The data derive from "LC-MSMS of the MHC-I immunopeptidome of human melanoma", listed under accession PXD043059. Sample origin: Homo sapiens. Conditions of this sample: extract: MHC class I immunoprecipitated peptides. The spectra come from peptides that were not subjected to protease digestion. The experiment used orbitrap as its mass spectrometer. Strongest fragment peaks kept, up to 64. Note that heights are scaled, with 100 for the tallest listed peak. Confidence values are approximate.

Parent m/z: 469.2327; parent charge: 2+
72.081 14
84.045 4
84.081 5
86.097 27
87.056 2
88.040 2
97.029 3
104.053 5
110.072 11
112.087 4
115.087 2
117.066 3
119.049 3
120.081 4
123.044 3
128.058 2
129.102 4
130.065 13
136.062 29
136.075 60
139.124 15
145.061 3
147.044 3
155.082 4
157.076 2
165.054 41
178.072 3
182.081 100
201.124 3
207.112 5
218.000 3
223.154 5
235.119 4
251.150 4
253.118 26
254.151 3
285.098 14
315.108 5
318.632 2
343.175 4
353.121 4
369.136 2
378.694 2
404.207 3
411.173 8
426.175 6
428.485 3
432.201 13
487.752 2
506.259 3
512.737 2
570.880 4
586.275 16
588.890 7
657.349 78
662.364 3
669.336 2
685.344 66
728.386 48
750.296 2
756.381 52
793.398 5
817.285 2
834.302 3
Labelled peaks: V immonium at 72.081, M immonium at 104.053, R-17 immonium at 112.087, a2 at 117.066, Y immonium at 136.075, b2 at 145.061, int PG at 155.082, y1 at 182.081, y2 at 253.118, int PGV at 254.151, b7^2+ at 343.175, b8^2+ at 378.694, a4 at 404.207, b4 at 432.201, y5 at 506.259, b6 at 586.275, a7 at 657.349, y6 at 662.364, b7 at 685.344, a8 at 728.386, b8 at 756.381, y7 at 793.398
Match: SGMRPGVAY (firm)
Chemical formula: C40H64N12O12S; Error: +2.2 ppm; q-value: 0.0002; Taxon: Homo sapiens; Precursor neutral mass: 936.451 Da